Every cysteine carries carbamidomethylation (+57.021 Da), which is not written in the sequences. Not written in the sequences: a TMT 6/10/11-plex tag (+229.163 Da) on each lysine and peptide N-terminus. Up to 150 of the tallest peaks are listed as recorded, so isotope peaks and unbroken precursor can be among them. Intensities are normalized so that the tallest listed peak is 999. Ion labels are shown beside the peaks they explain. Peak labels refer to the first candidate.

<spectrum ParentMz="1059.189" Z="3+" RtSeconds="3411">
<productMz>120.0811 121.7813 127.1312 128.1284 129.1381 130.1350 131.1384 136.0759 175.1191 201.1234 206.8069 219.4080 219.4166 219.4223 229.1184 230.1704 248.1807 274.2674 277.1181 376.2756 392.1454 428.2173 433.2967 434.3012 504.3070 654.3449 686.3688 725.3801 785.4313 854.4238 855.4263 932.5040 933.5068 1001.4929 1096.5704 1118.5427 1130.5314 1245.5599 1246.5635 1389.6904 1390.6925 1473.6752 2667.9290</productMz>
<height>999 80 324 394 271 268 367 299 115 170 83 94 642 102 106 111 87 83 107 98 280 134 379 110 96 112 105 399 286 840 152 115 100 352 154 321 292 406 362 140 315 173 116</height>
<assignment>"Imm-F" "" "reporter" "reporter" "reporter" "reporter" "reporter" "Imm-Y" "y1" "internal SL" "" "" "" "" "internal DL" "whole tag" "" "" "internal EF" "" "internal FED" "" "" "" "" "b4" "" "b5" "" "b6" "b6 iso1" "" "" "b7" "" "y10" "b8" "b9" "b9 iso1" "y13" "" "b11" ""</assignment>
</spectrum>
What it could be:
  GFGYAEFEDLDSLLSALSLNEESLGNR (confidence 90%)
Monoisotopic mass: 3174.5560 Da; Intensity explained: 70%; Cleavages seen: 10 of 26; Source protein: Eukaryotic translation initiation factor 4B (EIF4B, P23588); Species: Homo sapiens; Measured neutral mass: 3174.545 Da; Order not fixed by the main ion series: G1-Y4, L10-D11, S12-L14, S15-L17, S18-N26

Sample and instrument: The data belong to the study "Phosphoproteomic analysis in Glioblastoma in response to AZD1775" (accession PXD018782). The analysed material came from Homo sapiens. The digest was prepared with trypsin. Fragmented by HCD.